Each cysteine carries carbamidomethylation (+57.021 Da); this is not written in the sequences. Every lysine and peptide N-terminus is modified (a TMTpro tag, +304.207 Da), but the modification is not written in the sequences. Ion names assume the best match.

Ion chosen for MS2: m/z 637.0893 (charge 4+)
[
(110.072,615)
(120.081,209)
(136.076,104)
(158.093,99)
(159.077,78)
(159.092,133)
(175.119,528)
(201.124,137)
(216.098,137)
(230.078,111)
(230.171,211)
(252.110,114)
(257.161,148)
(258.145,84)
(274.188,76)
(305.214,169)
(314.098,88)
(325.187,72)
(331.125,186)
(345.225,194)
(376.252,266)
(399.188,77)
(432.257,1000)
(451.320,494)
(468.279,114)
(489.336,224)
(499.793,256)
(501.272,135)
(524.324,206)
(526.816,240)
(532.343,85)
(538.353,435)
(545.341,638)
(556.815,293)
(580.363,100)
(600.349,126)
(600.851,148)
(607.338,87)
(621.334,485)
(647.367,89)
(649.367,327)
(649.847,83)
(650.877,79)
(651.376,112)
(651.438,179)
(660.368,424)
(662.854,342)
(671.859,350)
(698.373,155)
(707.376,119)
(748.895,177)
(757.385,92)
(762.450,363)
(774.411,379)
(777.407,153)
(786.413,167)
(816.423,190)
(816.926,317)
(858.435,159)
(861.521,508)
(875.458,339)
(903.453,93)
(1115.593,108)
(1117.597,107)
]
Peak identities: 175.119 = y1 +R, 274.188 = y2 +V, 345.225 = y3 +A, 432.257 = y4 +S, 545.341 = y5 +I, 660.368 = y6 +D, 774.411 = y7 +N, 875.458 = y8 +T, 376.252 = b1 +A, 489.336 = b2 +I, 649.367 = b3 +C, 762.450 = b4 +I, 861.521 = b5 +V, 499.793 = b6^2 +H, 556.815 = b7^2 +N, 621.334 = b8^2 +E, 671.859 = b9^2 +T, 707.376 = b10^2 +A, 786.413 = b12^2 +TG, 158.093 = y1-17, 257.161 = y2-17, 757.385 = y7-17, 858.435 = y8-17, 662.854 = b9-18^2, 698.373 = b10-18^2, 748.895 = b11-18^2, 777.407 = b12-18^2, 159.077 = int(TG), 201.124 = int(VT), 216.098 = int(TN), 230.078 = int(ND), 252.110 = int(HN), 258.145 = int(TGV), 331.125 = int(TND), 110.072 = immonium H, 305.214 = tag ion
Putative peptide: AICIVHNETATGVTNDISAVR (99%)
Modified residues: only the fixed ones | Chemical formula: C101[13C]7H182N30[15N]2O36S | Error: -0.4 ppm | Bonds covered: 19 of 20 | Measured neutral mass: 2544.328 Da | Residues whose order the peaks leave open: T11-G12

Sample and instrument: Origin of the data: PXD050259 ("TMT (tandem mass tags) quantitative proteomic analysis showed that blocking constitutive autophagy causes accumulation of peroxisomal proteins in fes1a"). Sample from Arabidopsis thaliana. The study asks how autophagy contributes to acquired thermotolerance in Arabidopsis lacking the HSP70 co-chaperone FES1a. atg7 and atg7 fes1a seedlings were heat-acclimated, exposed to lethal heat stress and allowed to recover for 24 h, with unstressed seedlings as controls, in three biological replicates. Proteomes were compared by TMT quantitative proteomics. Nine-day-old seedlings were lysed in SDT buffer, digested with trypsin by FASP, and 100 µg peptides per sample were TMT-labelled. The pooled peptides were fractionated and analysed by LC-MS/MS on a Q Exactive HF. Experimental condition: material: seedlings; medium: MS solid medium. Proteolytic enzyme: trypsin. Instrument and fragmentation method: Q Exactive HF, HCD.